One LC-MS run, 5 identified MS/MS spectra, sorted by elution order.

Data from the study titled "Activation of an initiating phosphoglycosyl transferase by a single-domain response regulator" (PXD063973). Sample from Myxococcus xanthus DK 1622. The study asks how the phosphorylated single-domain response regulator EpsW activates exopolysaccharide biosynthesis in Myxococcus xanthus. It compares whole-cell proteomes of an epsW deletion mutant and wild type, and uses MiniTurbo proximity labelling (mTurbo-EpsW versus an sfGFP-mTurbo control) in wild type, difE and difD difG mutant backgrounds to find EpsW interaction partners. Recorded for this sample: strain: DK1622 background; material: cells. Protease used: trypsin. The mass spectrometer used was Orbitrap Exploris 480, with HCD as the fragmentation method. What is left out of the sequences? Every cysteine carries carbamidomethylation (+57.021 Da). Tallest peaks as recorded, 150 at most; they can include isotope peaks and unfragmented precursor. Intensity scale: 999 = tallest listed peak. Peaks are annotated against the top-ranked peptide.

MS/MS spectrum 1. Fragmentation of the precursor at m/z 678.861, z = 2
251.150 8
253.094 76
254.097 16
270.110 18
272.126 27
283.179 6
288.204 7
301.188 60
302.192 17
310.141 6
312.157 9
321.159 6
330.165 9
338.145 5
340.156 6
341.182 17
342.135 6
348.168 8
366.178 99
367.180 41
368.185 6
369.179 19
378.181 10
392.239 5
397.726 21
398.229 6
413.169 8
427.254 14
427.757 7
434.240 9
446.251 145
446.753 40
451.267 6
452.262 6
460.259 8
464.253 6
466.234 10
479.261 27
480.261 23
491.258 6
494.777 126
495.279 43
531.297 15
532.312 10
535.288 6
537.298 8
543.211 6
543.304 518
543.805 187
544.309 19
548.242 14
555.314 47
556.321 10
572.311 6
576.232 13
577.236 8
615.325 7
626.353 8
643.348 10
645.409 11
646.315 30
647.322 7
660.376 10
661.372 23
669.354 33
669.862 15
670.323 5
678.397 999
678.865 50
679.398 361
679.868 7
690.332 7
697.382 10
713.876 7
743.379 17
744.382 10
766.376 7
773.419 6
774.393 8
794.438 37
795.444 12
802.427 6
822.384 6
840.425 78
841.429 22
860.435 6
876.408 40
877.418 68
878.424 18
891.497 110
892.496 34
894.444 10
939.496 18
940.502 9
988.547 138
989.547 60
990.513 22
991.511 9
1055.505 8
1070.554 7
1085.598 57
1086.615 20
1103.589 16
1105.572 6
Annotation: 555.314 y5; 626.353 y6 +A; 697.382 y7 +A; 794.438 y8 +P; 397.726 y8++; 891.497 y9 +P; 446.251 y9++; 988.547 y10 +P; 494.777 y10++; 1085.598 y11 +P; 543.304 y11++; 272.126 b3 +GDV; 369.179 b4 +P; 466.234 b5 +P; 537.298 y5-H2O; 341.182 a4; 678.865 precursor++; 310.141 internal PPD; 312.157 internal DVP; 434.240 internal PPPAA; 460.259 internal PPPPA; 531.297 internal PPPPAA; 398.229 y8++ isotope; 446.753 y9++ isotope; 495.279 y10++ isotope; 543.805 y11++ isotope; 544.309 y11++ 2nd isotope; 556.321 y5 isotope; 795.444 y8 isotope; 892.496 y9 isotope; 989.547 y10 isotope
Proposed sequence: GDVPPPPAAPPDVK [0.99]
Monoisotopic mass: 1355.7085 Da | Cleavages seen: 7 of 13 | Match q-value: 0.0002 | Taxon: Myxococcus xanthus | Peptide ends: one end was not made by the enzyme

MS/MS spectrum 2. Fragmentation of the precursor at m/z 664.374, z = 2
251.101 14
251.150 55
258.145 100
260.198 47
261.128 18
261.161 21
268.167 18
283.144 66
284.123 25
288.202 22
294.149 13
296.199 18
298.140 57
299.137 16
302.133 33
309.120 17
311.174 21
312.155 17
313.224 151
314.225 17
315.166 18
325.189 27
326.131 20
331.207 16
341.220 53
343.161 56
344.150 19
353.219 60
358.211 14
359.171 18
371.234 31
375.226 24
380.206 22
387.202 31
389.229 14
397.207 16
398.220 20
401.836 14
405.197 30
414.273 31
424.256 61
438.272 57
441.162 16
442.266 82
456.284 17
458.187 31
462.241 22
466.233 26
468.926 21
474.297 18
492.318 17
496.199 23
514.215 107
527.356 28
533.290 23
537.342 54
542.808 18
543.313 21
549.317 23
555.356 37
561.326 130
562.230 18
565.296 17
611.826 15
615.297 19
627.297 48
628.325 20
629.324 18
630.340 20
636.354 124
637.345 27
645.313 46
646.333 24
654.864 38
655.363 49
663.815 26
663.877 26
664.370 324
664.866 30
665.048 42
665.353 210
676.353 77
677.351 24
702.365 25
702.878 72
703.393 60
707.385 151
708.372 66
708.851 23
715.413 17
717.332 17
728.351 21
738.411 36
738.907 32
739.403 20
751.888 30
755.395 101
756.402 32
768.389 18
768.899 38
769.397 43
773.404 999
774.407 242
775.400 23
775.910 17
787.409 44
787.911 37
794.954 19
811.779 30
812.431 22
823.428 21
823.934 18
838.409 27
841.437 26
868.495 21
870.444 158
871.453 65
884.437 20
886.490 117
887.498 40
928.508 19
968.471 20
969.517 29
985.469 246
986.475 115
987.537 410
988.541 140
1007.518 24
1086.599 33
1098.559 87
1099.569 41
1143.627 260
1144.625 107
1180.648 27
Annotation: 260.198 y2 +LK; 375.226 y3 +D; 474.297 y4 +V; 561.326 y5 +S; 676.353 y6 +N(+0.98); 773.404 y7 +P; 387.202 y7++; 886.490 y8 +L; 987.537 y9 +T; 1086.599 y10 +V; 1143.627 y11 +G; 341.220 b4; 442.266 b5 +T; 555.356 b6 +L; 456.284 y4-H2O; 543.313 y5-H2O; 755.395 y7-H2O; 424.256 b5-H2O; 537.342 b6-H2O; 313.224 a4; 414.273 a5; 527.356 a6; 258.145 internal GVT; 284.123 internal N(+0.98)SV-H2O; 302.133 internal N(+0.98)SV; 514.215 internal PN(+0.98)SVD; 627.297 internal PN(+0.98)SVDL; 314.225 a4 isotope; 677.351 y6 isotope; 756.402 y7-H2O isotope; 774.407 y7 isotope; 887.498 y8 isotope; 988.541 y9 isotope; 1144.625 y11 isotope
Proposed sequence: AIGVTLPN(+0.98)SVDLK [0.99]
Monoisotopic mass: 1326.7395 Da | Cleavages seen: 10 of 12 | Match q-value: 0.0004 | Taxon: Myxococcus xanthus

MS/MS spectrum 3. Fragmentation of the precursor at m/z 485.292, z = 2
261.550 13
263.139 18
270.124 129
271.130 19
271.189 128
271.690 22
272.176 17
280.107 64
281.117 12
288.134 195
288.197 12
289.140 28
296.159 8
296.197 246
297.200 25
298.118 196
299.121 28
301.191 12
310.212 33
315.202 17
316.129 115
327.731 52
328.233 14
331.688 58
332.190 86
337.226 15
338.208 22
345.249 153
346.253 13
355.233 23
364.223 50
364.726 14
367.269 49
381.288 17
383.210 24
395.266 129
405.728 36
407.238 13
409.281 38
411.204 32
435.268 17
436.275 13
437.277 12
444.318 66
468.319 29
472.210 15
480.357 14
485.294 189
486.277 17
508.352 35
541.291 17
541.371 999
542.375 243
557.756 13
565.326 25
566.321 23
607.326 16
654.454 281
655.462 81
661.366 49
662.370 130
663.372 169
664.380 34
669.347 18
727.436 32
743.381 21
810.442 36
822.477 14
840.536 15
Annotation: 345.249 y3 +VVK; 444.318 y4 +V; 541.371 y5 +P; 271.189 y5++; 654.454 y6 +L; 327.731 y6++; 840.536 y7 +W; 316.129 b2 +EW; 298.118 b2-H2O; 411.204 b3-H2O; 607.326 b5-H2O; 288.134 a2; 485.294 precursor++; 296.197 internal PVV; 310.212 internal LPV; 395.266 internal PVVV; 409.281 internal LPVV; 271.690 y5++ isotope; 289.140 a2 isotope; 297.200 internal PVV isotope; 299.121 b2-H2O isotope; 328.233 y6++ isotope; 346.253 y3 isotope; 542.375 y5 isotope; 655.462 y6 isotope
Proposed sequence: EWLPVVVK [0.99]
Monoisotopic mass: 968.5695 Da | Cleavages seen: 5 of 7 | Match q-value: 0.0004 | Peptide ends: one end was not made by the enzyme

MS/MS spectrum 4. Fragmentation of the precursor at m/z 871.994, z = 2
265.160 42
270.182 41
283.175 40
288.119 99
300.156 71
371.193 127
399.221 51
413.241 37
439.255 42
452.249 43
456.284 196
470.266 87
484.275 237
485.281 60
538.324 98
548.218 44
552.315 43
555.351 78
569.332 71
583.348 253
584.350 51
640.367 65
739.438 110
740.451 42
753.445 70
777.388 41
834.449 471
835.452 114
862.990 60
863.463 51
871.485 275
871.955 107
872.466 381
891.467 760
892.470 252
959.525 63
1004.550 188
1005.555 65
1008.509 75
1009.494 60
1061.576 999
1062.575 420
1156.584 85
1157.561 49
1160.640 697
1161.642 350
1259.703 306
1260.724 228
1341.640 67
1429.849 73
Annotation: 834.449 y8; 891.467 y9 +G; 1004.550 y10 +L; 1061.576 y11 +G; 1160.640 y12 +V; 1259.703 y13 +V; 371.193 b4; 484.275 b5 +L; 583.348 b6 +V; 739.438 b8 +VG; 456.284 a5; 555.351 a6; 862.990 precursor-H2O++; 270.182 internal GLV; 300.156 internal LEG; 399.221 internal EGLV; 413.241 internal LEGL; 485.281 b5 isotope; 584.350 b6 isotope; 835.452 y8 isotope; 892.470 y9 isotope; 1005.555 y10 isotope; 1062.575 y11 isotope; 1161.642 y12 isotope
Proposed sequence: ALEGLVVGLGPGSFTGLR [0.90]
Monoisotopic mass: 1741.9727 Da | Cleavages seen: 7 of 17 | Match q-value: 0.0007 | Taxon: Myxococcus xanthus | Peptide ends: one end was not made by the enzyme

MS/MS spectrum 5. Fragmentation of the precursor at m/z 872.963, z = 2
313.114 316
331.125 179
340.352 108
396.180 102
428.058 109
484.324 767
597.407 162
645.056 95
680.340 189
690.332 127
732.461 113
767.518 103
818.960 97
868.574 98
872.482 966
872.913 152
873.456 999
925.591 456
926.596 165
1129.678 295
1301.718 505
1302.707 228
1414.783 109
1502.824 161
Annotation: 484.324 y4; 597.407 y5 +I; 767.518 y7 +GL; 868.574 y8 +T; 925.591 y9 +G; 1129.678 y11 +GF; 1301.718 y13 +GD; 1414.783 y14 +L; 331.125 b3 +DQS; 313.114 b3-H2O; 926.596 y9 isotope
Proposed sequence: DQSLGDGFGTGLIPLVR [0.99]
Monoisotopic mass: 1743.9155 Da | Cleavages seen: 8 of 16 | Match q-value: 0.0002 | Taxon: Myxococcus xanthus | Peptide ends: one end was not made by the enzyme